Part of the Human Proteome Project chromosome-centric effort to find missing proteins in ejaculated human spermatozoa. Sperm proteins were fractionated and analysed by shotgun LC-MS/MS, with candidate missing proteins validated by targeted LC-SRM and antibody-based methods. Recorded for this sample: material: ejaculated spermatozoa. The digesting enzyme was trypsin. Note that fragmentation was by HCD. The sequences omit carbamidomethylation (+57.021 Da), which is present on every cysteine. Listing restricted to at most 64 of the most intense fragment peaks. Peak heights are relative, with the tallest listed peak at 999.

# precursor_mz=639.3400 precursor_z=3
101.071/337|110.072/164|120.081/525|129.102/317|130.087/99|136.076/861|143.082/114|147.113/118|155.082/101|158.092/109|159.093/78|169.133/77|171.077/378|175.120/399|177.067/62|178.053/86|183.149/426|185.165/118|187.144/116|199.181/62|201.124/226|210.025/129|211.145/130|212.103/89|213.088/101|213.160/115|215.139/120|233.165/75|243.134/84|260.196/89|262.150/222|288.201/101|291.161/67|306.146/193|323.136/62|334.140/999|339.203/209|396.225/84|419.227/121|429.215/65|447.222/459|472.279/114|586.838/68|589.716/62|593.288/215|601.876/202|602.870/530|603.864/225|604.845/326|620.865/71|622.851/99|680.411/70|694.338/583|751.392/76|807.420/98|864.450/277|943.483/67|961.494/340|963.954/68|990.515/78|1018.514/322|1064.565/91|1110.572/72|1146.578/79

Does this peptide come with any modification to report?
Yep: acetylation on the N-terminus.

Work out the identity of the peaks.
334.140  b3
136.076  immonium Y
694.338  y6
447.222  b4
183.149  IP-28 internal
175.120  y1
171.077  b2
961.494  y9
101.071  immonium Q
1018.514  y10
864.450  y8
262.150  y2
593.288  y5
339.203  PLQ internal
306.146  a3
211.145  IP internal
419.227  a4
215.139  LT internal
187.144  LT-28 internal
143.082  a2
158.092  y1-17
155.082  GP internal
807.420  y7
212.103  GPG internal
396.225  PLQG internal
1146.578  y11
943.483  y9-18
429.215  b4-18

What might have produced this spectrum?
[Acetyl]-AGYIIPLQGPGLTTTESR
Assignment confidence: 99%

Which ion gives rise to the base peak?
The peak at m/z 334.140 is b3: the first 3 residues (AGY), charge 1+.

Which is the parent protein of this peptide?
Lysosomal alpha-glucosidase (GAA, P10253), residues 820 to 837.